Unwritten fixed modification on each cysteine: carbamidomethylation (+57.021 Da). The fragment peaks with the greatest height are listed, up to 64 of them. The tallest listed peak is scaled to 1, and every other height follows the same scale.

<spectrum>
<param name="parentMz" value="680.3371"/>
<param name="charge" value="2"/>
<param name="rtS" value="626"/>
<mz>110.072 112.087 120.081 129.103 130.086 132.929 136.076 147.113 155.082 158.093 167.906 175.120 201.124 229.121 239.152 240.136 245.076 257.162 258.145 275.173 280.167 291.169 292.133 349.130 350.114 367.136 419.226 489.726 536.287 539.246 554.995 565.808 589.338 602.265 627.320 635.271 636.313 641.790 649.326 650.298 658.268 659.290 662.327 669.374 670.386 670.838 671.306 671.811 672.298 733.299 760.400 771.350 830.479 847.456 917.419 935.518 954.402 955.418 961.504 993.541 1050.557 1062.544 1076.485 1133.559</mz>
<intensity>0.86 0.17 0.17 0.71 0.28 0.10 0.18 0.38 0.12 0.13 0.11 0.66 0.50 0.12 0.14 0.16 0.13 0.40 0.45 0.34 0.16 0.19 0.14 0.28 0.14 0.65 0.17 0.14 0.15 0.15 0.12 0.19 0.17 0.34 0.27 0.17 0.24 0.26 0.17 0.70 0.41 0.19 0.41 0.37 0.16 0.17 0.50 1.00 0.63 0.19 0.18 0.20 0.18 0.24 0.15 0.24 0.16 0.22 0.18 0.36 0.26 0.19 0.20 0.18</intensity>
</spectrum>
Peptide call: DNHYQINSIQK
Assignment confidence: confident, 99%
Lower-ranked matches: none found
Elemental formula: C58H90N18O20
Calculated monoisotopic mass: 1358.6579 Da
Matched intensity: 41%
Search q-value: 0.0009
Protein: Zinc finger and BTB domain-containing protein 1 (ZBTB1, Q9Y2K1)
Residues: 513-523
Taxon: Homo sapiens
Identified fragments: Imm-H 110.072; y1-H2O 129.103; y1-NH3 130.086; Imm-Y 136.076; y1 147.113; y2-H2O 257.162; y2-NH3 258.145; y2 275.173; b3-H2O 349.130; b3-NH3 350.114; b3 367.136; y9++ 565.808; y5 589.338; b5 658.268; parent-NH3++ 671.811; b6 771.350; y7 830.479; b8-H2O 954.402; y8 993.541

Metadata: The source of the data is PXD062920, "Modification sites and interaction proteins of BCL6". organism=Homo sapiens. Recorded for this sample: material: BCL6 immunocomplex gel band; extract: BCL6 immunoprecipitation, in-gel trypsin digest; treatment: bait: BCL6. The protein sample was treated with trypsin for digestion. MS instrument: Orbitrap Fusion Lumos | fragmentation: HCD.